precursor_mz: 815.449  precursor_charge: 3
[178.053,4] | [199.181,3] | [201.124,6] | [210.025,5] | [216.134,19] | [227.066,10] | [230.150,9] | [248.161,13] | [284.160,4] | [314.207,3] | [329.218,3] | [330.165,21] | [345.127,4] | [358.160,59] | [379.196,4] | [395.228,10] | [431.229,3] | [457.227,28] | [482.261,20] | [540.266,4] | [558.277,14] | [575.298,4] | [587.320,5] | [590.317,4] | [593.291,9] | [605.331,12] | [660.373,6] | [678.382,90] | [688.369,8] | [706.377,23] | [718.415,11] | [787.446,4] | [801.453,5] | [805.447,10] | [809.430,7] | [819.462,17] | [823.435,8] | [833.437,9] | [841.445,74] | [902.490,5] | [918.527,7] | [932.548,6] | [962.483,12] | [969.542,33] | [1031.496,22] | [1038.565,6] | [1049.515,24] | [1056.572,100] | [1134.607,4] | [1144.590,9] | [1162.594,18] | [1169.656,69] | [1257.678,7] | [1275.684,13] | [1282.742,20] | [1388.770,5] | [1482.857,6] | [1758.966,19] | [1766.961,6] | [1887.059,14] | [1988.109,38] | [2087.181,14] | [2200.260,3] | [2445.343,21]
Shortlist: {"(+42.01)-SDLVTKFESLIISKYPVSFTK": "99%"}
Elemental formula: C115H182N24O34
Explained intensity: 84%
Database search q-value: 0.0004
Protein: tRNA-aminoacylation cofactor ARC1 (ARC1, P46672)
Residues: 2-22
Species: Saccharomyces cerevisiae
Measured neutral mass: 2443.325 Da
Order not shown by the fragments: S1-D2, P16-V17, T20-K21
Assignments:
  201.124 internal VT
  216.134 internal SK
  227.066 b(2)-H2O
  230.150 y(2)-H2O
  248.161 y(2)
  284.160 internal PVS
  314.207 internal LVT
  329.218 internal VTK
  330.165 a(3)
  358.160 b(3)
  379.196 internal SKY
  395.228 y(3)
  431.229 internal PVSF
  457.227 b(4)
  482.261 y(4)
  540.266 b(5)-H2O
  558.277 b(5)
  660.373 y(6)-H2O
  678.382 y(6)
  805.447 a(7)
  823.435 y(7)-H2O
  833.437 b(7)
  841.445 y(7)
  962.483 b(8)
  969.542 y(8)
  1031.496 b(9)-H2O
  1038.565 y(9)-H2O
  1049.515 b(9)
  1056.572 y(9)
  1134.607 a(10)
  1144.590 b(10)-H2O
  1162.594 b(10)
  1169.656 y(10)
  1257.678 b(11)-H2O
  1275.684 b(11)
  1282.742 y(11)
  1388.770 b(12)
  1482.857 y(13)
  1758.966 y(15)
  1766.961 b(15)
  1887.059 y(16)
  1988.109 y(17)
  2087.181 y(18)
  2200.260 y(19)

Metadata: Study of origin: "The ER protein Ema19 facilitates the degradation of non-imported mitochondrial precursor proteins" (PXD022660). The study's record names Chlamydomonas reinhardtii and Saccharomyces cerevisiae. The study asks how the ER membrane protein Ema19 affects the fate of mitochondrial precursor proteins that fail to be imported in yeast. Sample details: material: cell lysate; medium: full medium with 2% glucose; extract: GFP-Trap co-immunoprecipitation, on-bead tryptic digest. The enzyme used for digestion was trypsin. Instrument of acquisition: Q Exactive HF. Charge deconvolution was applied to those fragments whose charge was readable.